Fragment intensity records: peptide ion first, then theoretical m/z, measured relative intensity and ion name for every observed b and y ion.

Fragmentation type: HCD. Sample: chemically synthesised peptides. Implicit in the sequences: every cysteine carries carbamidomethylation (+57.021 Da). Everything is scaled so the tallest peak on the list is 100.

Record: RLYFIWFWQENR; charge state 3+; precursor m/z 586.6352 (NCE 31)
175.119:9% y1
217.132:13% b3++
289.162:15% y2
366.675:8% y5++
418.204:23% y3
433.256:7% b3
440.247:4% b6++
546.263:62% y4
580.324:40% b4
693.408:87% b5
732.342:100% y5
744.857:2% y10++
1026.556:29% b7
1065.490:15% y7
1212.635:4% b8

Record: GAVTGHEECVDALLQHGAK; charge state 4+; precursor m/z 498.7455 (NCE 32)
129.066:39% b2
138.089:1% y3++
147.113:13% y1
206.619:1% y4++
218.150:4% y2
228.134:14% b3
262.135:2% b6++
275.171:22% y3
327.190:16% y6++
329.182:5% b4
383.732:19% y7++
412.230:40% y4
419.251:23% y8++
471.193:2% b9++
476.764:19% y9++
523.262:21% b6
526.298:6% y10++
536.260:18% y14+++
540.289:46% y5
555.267:19% y15+++
588.949:47% y16+++
592.277:4% b17+++
606.314:7% y11++
615.956:4% b18+++
621.972:15% y17+++
653.373:100% y6
670.301:2% b13++
670.835:3% y12++
726.843:2% b14++
735.356:8% y13++
766.457:43% y7
781.348:1% b8
803.886:3% y14++
832.396:11% y15++
837.494:30% y8
859.402:1% b16++
882.920:4% y16++
941.378:3% b9
952.521:40% y9
1051.589:2% y10
1452.679:1% b14

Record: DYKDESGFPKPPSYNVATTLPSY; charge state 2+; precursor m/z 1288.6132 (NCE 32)
182.081:2% y1
269.113:17% y2
279.098:2% b2
366.166:100% y3
407.193:3% b3
479.250:16% y4
522.219:13% b4
651.262:9% b5
738.294:7% b6
795.316:3% b7
863.391:8% b15++
912.926:17% b16++
942.384:32% b8
948.444:17% b17++
998.968:5% b18++
1049.492:10% b19++
1106.034:9% b20++
1167.532:12% b10
1409.695:4% y13
1634.842:3% y15

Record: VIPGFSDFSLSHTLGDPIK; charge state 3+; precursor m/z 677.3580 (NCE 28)
147.113:12% y1
213.160:24% b2
260.197:1% y2
357.250:53% y3
440.748:3% y8++
472.277:1% y4
484.264:3% y9++
529.298:5% y5
540.806:1% y10++
584.322:2% y11++
642.382:6% y6
657.856:10% y12++
715.370:5% y13++
743.430:10% y7
758.886:14% y14++
832.420:15% y15++
837.412:1% b16++
860.931:21% y16++
880.489:5% y8
909.457:100% y17++
950.462:1% b9
967.521:7% y9
1080.605:3% y10
1167.637:4% y11
1314.705:3% y12
1429.732:1% y13
1516.764:1% y14

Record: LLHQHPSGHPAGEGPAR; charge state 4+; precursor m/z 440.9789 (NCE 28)
175.119:4% y1
200.619:4% y4++
227.175:8% b2
315.180:5% b5++
336.510:4% b9+++
343.209:6% y3
364.234:6% b3
377.696:86% y8++
378.188:73% y12+++
400.230:23% y4
454.562:5% b13+++
473.569:5% b14+++
492.293:5% b4
504.262:37% b9++
512.247:100% y15+++
518.252:13% y11++
529.273:5% y5
549.941:27% y16+++
566.778:34% y12++
586.294:61% y6
588.307:4% b11++
629.352:11% b5
635.308:12% y13++
657.331:19% y7
699.337:4% y14++
754.384:23% y8
870.458:5% b8

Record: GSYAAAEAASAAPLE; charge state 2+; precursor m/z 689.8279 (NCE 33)
148.060:40% y1
261.145:19% y2
308.124:8% b3
358.197:100% y3
379.161:7% b4
429.234:12% y4
450.198:7% b5
521.235:6% b6
650.278:4% b7
721.315:5% b8
792.352:4% b9

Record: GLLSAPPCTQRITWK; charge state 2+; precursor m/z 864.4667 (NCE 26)
147.113:5% y1
171.113:6% b2
284.197:7% b3
333.192:6% y2
371.229:8% b4
434.240:5% y3
442.266:8% b5
595.311:4% y9++
643.837:100% y10++
679.356:14% y11++
722.872:15% y12++
779.414:8% y13++
791.414:5% b14++
932.531:3% y7
1189.615:13% y9
1286.667:82% y10
1357.704:8% y11
1395.741:5% b13
1444.737:6% y12

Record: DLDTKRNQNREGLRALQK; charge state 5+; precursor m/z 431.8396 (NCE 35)
138.089:16% y2++
147.113:100% y1
229.118:39% b2
230.150:4% y4++
275.171:4% y2
344.145:3% b3
357.552:1% y9+++
393.253:10% y7++
395.567:2% y10+++
438.253:4% y11+++
457.775:4% y8++
476.267:14% y12+++
528.301:12% y13+++
570.999:8% y14+++
604.682:11% y15+++
621.321:4% b10++
627.673:3% b16+++
643.024:17% y16+++

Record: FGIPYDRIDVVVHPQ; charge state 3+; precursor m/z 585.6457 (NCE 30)
147.076:2% y1
205.097:13% b2
244.129:39% y2
318.181:4% b3
381.188:5% y3
415.234:1% b4
480.257:19% y4
531.806:2% y9++
579.325:1% y5
589.320:3% y10++
670.852:7% y11++
678.393:2% y6
719.378:100% y12++
775.920:2% y13++
793.420:1% y7
804.431:7% y14++
804.930:6% b14++
906.504:1% y8
1176.605:1% b10
1374.742:1% b12

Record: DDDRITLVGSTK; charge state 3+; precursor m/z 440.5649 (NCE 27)
147.113:20% y1
231.061:8% b2
246.145:13% y5++
248.160:11% y2
251.598:2% b4++
302.687:4% y6++
335.193:10% y3
358.664:15% b6++
392.214:100% y4
487.803:5% y9++
491.282:80% y5
502.189:20% b4
545.317:38% y10++
587.291:8% b11++
602.830:11% y11++
604.366:31% y6
615.273:23% b5
705.414:8% y7
716.321:45% b6
829.405:54% b7

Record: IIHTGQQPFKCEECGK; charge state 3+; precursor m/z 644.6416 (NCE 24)
147.113:7% y1
204.134:6% y2
227.175:11% b2
364.165:4% y3
364.234:18% b3
465.282:5% b4
577.752:11% y9++
650.362:3% b6
734.321:30% y12++
778.421:4% b7
782.281:7% y6
784.845:72% y13++
853.375:100% y14++
893.406:6% b15++
909.917:6% y15++
910.376:8% y7
1022.542:3% b9
1154.497:5% y9